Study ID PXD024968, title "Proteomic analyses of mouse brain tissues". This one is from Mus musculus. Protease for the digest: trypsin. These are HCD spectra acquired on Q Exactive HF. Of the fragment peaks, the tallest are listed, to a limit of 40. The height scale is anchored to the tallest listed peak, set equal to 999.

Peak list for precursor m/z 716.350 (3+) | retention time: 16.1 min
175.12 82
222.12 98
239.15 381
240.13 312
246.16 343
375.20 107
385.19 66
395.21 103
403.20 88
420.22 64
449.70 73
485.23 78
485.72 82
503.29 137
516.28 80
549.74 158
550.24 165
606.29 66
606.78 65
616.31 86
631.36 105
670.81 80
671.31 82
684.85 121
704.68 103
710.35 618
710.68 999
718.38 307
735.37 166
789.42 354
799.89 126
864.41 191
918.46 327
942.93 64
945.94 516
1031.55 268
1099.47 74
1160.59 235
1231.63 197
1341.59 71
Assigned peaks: 175.12 y1, 246.16 y2, 375.20 y3, 503.29 y4, 631.36 y5, 718.38 y6, 789.42 y7, 395.21 y7^2, 918.46 y8, 1031.55 y9, 516.28 y9^2, 1160.59 y10, 1231.63 y11, 616.31 y11^2, 684.85 y12^2, 735.37 y13^2, 799.89 y14^2, 864.41 y15^2, 945.94 y16^2, 420.22 b3, 239.15 b2-18, 240.13 b2-17, 403.20 b3-17, 449.70 b7-18^2, 485.23 b8-18^2, 485.72 b8-17^2, 1099.47 b9-17, 549.74 b9-18^2, 550.24 b9-17^2, 606.29 b10-18^2, 606.78 b10-17^2, 1341.59 b11-17, 670.81 b11-18^2, 671.31 b11-17^2, 942.93 b16-17^2, 710.35 precursor-18^3, 710.68 precursor-17^3
First choice: QKYEETHAELEASQKEAR
Estimated confidence: secure, 99%
Theoretical neutral mass: 2146.0291 Da; Intensity explained: 97%; Cleavages seen: 16 of 17; Protein: Myosin-2 (Myh2, G3UW82); Species: Mus musculus; Neutral mass: 2146.028 Da